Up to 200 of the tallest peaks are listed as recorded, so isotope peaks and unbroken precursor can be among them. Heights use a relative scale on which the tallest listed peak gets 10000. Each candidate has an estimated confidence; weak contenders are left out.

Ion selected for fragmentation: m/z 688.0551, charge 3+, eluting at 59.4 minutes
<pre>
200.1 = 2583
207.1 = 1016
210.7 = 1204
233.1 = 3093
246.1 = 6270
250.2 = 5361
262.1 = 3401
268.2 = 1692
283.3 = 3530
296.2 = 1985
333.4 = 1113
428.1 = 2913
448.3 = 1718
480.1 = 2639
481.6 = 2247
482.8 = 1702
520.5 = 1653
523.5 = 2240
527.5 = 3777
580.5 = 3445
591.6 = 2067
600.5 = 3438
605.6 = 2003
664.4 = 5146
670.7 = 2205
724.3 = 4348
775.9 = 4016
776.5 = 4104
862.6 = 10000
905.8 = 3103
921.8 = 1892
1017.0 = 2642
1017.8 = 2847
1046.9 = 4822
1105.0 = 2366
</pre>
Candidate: RPILPPTSPSPSPALAFWK
How sure: 90%
Calculated mass: 2061.1411 Da | Precursor error: +1.1 ppm | Bond coverage: 4 of 18 | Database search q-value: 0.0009 | Precursor neutral mass: 2061.143 Da | Order not fixed by the main ion series: R1-S8, P9-S10, P11-A14, L15-F17, W18-K19
Explained peaks:
| m/z | ion |
|---|---|
| 333.4 | y_2 |
| 664.4 | y_5 |
| 862.6 | b_8 |
| 1046.9 | b_10 |

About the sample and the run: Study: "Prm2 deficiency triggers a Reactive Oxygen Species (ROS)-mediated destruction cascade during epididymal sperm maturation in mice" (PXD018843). Organism(s): Mus musculus. Proteolysis was carried out with trypsin. The instrument was LTQ Orbitrap Elite, and the fragmentation method was CID. The fragment scans are low resolution (about ±0.5 m/z).